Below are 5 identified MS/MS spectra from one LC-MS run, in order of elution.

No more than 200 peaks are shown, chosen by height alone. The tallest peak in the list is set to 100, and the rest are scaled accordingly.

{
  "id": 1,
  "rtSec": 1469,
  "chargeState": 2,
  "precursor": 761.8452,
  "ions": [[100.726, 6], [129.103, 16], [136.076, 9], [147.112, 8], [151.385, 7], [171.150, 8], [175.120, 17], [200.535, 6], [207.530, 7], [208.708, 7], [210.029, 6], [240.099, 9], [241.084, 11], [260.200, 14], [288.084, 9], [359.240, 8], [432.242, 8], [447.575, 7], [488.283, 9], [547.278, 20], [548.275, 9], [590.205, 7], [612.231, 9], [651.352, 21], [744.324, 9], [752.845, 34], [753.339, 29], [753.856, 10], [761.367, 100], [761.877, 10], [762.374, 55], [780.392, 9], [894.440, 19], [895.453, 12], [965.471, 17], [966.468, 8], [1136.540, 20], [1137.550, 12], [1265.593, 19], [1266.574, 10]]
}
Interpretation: QEEGNANEYEALR (confidence 99%)
Calculated monoisotopic mass: 1521.6696 Da | Share of listed intensity explained: 38% | Protein: Methyltransferase OMS1, mitochondrial (OMS1, Q06668)
Peak labels:
136.08  imm(Y)
175.12  y1
240.10  b2-H2O
241.08  b2-NH3
359.24  y3
488.28  y4
612.23  b6-NH3
651.35  y5
752.85  parent-H2O++
780.39  y6
894.44  y7
965.47  y8
966.47  y8 13C
1136.54  y10
1137.55  y10 13C
1265.59  y11

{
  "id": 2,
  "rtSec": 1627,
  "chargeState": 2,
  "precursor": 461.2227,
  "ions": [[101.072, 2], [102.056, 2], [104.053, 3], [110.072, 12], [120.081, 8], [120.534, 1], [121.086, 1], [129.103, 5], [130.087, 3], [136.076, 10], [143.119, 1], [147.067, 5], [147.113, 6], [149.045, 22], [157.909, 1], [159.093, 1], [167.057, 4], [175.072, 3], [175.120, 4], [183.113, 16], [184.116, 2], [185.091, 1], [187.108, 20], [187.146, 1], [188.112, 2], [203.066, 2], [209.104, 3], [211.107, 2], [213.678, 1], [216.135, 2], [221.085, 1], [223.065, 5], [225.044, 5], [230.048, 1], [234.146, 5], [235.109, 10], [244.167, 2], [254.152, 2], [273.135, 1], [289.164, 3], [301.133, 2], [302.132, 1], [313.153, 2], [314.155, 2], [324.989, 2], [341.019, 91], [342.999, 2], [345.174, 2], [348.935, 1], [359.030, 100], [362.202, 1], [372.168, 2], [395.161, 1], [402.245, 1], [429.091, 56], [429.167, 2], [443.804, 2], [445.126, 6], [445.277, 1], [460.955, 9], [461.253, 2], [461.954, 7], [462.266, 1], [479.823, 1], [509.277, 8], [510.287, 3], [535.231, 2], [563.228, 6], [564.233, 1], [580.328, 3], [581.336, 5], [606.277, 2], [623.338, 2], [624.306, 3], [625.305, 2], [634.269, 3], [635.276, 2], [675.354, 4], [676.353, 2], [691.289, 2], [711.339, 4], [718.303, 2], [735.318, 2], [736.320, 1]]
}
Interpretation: (pyro)-QVSDFQSK (confidence 90%)
Calculated monoisotopic mass: 920.4240 Da | Share of listed intensity explained: 14% | Protein: Altered inheritance of mitochondria protein 9, mitochondrial (AIM9, P40053)
Peak labels:
101.07  imm(Q)
120.08  imm(F)
121.09  imm(F) 13C
129.10  y1-H2O
130.09  y1-NH3
147.11  y1
183.11  a2
184.12  a2 13C
211.11  b2
216.14  y2-H2O
234.15  y2
345.17  y3-NH3
362.20  y3
395.16  b4-H2O
509.28  y4
606.28  y5-H2O
624.31  y5
625.31  y5 13C
711.34  y6

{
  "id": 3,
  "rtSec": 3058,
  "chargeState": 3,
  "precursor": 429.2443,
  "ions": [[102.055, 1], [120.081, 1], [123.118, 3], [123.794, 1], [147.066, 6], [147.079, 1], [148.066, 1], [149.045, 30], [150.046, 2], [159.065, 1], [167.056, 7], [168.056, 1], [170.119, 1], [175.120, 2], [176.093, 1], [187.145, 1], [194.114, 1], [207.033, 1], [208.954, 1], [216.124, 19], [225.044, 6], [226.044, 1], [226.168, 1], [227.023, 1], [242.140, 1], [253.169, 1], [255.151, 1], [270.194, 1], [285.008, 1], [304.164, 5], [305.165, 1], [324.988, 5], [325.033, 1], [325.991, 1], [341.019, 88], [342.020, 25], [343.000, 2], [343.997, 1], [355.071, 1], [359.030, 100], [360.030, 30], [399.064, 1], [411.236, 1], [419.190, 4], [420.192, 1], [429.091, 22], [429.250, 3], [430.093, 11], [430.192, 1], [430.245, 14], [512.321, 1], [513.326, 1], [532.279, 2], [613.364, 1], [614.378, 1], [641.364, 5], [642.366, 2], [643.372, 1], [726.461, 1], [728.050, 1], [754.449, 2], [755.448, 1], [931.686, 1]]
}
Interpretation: LRLEELIDER (confidence 90%)
Calculated monoisotopic mass: 1284.7038 Da | Share of listed intensity explained: 7% | Protein: Genetic interactor of prohibitins 3, mitochondrial (GEP3, Q08622)
Peak labels:
102.06  imm(E)
175.12  y1
253.17  b2-NH3
270.19  b2
304.16  y2
305.17  y2 13C
419.19  y3
420.19  y3 13C
512.32  b4
513.33  b4 13C
532.28  y4
641.36  b5
642.37  b5 13C
643.37  b5 13C2
754.45  b6
755.45  b6 13C

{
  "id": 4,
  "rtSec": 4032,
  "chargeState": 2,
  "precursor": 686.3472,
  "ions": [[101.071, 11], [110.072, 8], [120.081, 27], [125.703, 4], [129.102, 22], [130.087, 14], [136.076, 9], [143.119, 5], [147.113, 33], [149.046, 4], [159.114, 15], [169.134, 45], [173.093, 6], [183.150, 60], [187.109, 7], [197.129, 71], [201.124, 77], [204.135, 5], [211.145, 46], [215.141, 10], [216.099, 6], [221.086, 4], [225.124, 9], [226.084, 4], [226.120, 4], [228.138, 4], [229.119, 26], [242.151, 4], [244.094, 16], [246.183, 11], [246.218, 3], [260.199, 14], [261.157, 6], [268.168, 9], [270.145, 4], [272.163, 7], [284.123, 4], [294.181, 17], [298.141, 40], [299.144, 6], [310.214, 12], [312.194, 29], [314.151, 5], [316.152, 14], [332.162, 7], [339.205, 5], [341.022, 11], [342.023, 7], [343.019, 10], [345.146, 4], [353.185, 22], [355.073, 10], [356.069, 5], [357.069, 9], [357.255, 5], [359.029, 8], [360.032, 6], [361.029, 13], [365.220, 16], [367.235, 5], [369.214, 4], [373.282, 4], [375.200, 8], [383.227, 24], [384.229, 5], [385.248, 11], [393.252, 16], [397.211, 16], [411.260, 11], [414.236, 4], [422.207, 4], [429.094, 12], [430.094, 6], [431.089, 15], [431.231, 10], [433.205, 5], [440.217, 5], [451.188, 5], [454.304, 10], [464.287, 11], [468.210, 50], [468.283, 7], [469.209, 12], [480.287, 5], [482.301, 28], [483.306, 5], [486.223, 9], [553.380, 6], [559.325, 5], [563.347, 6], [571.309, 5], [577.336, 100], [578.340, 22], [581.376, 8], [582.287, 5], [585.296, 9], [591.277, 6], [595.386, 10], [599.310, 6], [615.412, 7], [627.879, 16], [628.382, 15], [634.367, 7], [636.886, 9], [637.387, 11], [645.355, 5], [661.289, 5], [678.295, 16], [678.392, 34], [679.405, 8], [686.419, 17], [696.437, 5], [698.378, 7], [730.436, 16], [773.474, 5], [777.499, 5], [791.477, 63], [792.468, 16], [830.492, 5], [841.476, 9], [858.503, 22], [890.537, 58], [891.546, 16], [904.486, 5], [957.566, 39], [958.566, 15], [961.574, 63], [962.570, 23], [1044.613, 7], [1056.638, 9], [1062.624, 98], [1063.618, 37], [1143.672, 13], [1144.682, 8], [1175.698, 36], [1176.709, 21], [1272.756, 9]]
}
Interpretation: (pyro)-QLQDLLSSENNK (confidence 90%)
Calculated monoisotopic mass: 1370.6678 Da | Share of listed intensity explained: 15% | Protein: Altered inheritance of mitochondria protein 11 (AIM11, P87275)
Peak labels:
101.07  imm(Q)
129.10  y1-H2O
130.09  y1-NH3
147.11  y1
197.13  a2
225.12  b2
261.16  y2
353.19  b3
375.20  y3
440.22  a4
451.19  b4-NH3
468.21  b4
469.21  b4 13C
486.22  y4-H2O
591.28  y5
661.29  y6-NH3
678.30  y6
904.49  y8
Probably mixed in: VPLTAVLTPSFVK (2+, m/z 686.42): y2 246.18, b3 310.21, y3 393.25, b4 411.26, y4 480.29, b5 482.30, y5 577.34, y8 890.54, y9 961.57, y10 1062.62, y12 1272.76

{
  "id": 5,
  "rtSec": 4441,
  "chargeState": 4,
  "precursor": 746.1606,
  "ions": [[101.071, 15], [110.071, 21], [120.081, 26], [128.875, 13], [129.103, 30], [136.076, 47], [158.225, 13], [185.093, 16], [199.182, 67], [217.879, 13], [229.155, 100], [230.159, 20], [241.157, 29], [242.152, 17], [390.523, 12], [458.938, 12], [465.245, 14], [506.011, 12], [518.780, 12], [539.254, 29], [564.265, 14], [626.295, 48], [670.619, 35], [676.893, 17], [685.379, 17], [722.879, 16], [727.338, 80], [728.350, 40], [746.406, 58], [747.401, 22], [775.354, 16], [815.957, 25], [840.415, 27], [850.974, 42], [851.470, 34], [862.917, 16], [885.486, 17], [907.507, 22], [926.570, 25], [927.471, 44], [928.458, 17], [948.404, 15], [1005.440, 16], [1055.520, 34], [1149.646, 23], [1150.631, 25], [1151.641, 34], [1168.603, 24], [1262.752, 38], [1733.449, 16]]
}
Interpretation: LKKPTSASLPSLEYNALLQSLTSSYNR (confidence 90%)
Calculated monoisotopic mass: 2980.5870 Da | Share of listed intensity explained: 36% | Protein: Sigma-like sequence protein 1, mitochondrial (SLS1, P42900)
Peak labels:
101.07  imm(Q)
136.08  imm(Y)
539.25  y4
626.30  y5
676.89  b13++
727.34  y6
840.42  y7
850.97  b16++
851.47  b16++ 13C
907.51  b17++
926.57  b9
927.47  y8
1055.52  y9
1168.60  y10

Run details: Material from Saccharomyces cerevisiae was analysed. The sample: material: mitochondria; genotype: wild type; method: Orbitrap Exploris 480, DDA positive mode. The enzyme used for digestion was trypsin. Fragmentation = HCD.